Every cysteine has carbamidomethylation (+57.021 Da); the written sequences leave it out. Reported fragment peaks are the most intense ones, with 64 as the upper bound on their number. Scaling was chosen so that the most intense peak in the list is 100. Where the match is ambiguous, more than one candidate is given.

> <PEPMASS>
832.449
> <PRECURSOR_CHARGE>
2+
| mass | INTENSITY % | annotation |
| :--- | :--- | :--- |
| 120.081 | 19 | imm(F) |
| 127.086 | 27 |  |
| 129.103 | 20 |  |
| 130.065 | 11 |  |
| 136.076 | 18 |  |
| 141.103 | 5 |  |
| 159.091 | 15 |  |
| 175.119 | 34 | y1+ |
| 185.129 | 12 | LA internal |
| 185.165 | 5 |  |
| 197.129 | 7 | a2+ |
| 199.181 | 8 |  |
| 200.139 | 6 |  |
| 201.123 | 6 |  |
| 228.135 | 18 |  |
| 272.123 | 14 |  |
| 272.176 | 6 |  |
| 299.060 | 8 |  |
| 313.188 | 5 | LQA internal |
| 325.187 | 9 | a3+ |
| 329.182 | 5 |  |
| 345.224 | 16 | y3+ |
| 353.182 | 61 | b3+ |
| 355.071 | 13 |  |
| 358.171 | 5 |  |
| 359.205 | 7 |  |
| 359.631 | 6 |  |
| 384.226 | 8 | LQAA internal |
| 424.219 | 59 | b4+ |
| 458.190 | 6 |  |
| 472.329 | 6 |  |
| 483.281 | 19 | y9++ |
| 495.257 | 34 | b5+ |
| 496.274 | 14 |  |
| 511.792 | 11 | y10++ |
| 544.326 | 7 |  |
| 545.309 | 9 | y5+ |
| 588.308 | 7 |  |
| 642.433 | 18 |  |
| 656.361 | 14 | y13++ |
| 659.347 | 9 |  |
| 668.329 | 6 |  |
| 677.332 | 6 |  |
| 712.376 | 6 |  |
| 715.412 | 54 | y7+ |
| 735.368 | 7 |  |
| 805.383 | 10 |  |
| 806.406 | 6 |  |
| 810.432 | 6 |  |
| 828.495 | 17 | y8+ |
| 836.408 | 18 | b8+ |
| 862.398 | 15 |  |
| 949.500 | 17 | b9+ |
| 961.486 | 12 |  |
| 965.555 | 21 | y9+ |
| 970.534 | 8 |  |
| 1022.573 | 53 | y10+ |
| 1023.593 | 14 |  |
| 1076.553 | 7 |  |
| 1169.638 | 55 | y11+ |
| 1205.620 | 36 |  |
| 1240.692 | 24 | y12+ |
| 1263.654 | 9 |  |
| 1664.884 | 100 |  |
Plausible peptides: {"[-17.0265]-QLQAAFGHLGLAEGLR": 0.99}
Share of listed intensity explained: 53%
Bond coverage: 10 of 15

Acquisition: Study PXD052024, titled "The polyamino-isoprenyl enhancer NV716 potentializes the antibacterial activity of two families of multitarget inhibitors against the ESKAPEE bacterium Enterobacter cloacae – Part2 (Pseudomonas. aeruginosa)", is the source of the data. This one is from Pseudomonas aeruginosa BWHPSA046. Experimental condition: strain: PAO1; material: total cell lysate; extract: streptavidin enrichment of desthiobiotin-clicked proteins. Digestion protease: trypsin. Instrument used: Q Exactive Plus. Processing: isotope clusters collapsed and converted to charge 1; other peaks left as measured.